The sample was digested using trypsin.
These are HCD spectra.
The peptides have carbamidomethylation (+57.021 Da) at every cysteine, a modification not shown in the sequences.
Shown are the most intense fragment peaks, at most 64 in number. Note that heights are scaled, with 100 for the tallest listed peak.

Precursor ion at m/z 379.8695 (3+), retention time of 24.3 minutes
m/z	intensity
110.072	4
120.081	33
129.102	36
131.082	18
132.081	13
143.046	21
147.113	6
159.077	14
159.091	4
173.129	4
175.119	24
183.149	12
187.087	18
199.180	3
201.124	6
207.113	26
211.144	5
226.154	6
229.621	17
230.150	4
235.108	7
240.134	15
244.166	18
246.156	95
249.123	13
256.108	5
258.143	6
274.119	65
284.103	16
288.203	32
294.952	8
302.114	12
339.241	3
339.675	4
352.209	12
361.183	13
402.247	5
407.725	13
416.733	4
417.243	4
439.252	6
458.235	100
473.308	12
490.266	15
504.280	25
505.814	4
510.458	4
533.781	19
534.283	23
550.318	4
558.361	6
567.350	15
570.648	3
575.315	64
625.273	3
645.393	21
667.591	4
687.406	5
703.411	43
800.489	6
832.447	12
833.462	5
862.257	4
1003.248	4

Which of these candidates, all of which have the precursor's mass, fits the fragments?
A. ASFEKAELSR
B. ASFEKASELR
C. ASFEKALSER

Select B (ASFEKASELR). Per candidate, the matched b and y ions number 10 for A, 13 for B and 10 for C.

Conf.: 0.99
Peak annotations: immonium F 120.08, a2 131.08, b2 159.08, y1 175.12, y2 288.20, y6^2 352.21, b7^2 361.18, y7-H2O^2 407.73, y7^2 416.73, y3 417.24, y8^2 490.27, y4 504.28, y9^2 533.78, y9^2 13C 534.28, y5 575.32, y6 703.41, y7 832.45